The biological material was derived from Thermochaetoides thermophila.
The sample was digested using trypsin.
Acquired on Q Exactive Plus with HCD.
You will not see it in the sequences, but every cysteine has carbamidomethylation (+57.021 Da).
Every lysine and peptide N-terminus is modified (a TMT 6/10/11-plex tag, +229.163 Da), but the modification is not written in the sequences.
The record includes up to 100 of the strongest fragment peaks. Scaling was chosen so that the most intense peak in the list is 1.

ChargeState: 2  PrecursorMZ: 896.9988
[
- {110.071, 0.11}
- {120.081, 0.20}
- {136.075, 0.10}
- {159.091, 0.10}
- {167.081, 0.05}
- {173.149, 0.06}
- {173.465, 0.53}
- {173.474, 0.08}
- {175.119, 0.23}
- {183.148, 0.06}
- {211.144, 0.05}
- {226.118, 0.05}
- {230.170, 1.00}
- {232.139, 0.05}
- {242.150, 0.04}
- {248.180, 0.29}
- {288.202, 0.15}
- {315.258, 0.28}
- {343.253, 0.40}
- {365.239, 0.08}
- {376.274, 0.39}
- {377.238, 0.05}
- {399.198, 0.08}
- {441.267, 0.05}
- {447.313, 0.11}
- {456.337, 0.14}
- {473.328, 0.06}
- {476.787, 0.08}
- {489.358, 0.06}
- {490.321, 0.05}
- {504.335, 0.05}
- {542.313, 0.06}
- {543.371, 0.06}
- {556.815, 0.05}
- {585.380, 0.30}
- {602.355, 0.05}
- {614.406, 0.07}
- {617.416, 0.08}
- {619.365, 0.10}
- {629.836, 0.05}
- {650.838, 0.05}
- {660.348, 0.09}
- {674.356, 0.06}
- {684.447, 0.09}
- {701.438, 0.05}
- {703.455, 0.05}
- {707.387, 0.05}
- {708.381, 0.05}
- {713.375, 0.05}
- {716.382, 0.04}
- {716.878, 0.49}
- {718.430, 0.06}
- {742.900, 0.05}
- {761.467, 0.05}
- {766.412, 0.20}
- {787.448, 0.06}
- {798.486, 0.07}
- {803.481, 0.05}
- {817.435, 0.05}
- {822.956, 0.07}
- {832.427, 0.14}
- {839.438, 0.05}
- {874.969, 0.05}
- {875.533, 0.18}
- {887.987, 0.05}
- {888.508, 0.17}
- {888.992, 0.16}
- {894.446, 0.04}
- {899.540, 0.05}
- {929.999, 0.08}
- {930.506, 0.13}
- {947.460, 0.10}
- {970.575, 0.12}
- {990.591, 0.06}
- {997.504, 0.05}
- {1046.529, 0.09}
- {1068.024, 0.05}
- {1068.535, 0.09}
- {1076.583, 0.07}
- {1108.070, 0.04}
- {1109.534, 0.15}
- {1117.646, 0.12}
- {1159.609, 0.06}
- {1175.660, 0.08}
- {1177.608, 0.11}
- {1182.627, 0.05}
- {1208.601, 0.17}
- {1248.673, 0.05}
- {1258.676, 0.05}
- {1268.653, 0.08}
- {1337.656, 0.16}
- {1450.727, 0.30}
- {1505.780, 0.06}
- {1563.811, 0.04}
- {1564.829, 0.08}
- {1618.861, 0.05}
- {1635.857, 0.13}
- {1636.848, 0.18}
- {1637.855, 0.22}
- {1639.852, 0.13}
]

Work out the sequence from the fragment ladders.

Precursor (2+) at m/z 896.9988: neutral mass 1791.983 Da.

With water plus a proton (19.018) as the starting point, the y ladder from the C-terminus reads:
y1 175.119: +156.101 = R
y2 288.202: +113.083 = L/I
y? 894.446: +606.244 = unidentified residues
y? 1109.534: +215.088 = a gap that could be N + T, or Q + S
y? 1208.601: +99.067 = V
y? 1337.656: +129.055 = E
y? 1450.727: +113.071 = L/I
From the last y ion up to MH+: 342.26 = L/I with the terminal +229.16

b series from the N-terminal end, starting value H+ (1.007):
b1 343.253: +342.246 = L/I with the terminal +229.16
b2 456.337: +113.084 = L/I
b3 585.380: +129.043 = E
b4 684.447: +99.067 = V
b5 798.486: +114.039 = N
b6 899.540: +101.054 = T
b7 970.575: +71.035 = A
b8 1117.646: +147.071 = F
b9 1248.673: +131.027 = M
b11 1505.780: +257.107 = a gap that could be A + W, or E + Q
b12 1618.861: +113.081 = L/I
The gap from the last b ion to the whole peptide (MH+, less water) is 156.12, which corresponds to R

Together the steps give LLEVNTAFM{257.107}LR, with each open stretch written as its mass. Mass does not tell L from I, so L stands for either.

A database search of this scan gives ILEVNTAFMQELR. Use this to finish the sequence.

- QE: calculated 257.101, observed 257.107
Its calculated mass is 1791.976 Da, and the precursor gives 1791.983.

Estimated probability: 90%
Fragment ions: intact tag (230.170), b1 (343.253), y12 (1450.727), b3 (585.380), a1 (315.258), y1 (175.119), imm(F) (120.081), y10 (1208.601), y11 (1337.656), y2 (288.202), y9 (1109.534), b2 (456.337), b7 (970.575), b8 (1117.646), b4 (684.447), b5 (798.486), b11 (1505.780), precursor-H2O^2+ (887.987), b9 (1248.673), b6 (899.540), b12 (1618.861), y7 (894.446)
Probably mixed in: IFEVCLADLQK/2 at m/z 897.51, with y1 (376.274), b2 (490.321), y2 (504.335), y3 (617.416), b3 (619.365), b4 (718.430), y5 (803.481), y8 (1175.660), b8 (1177.608)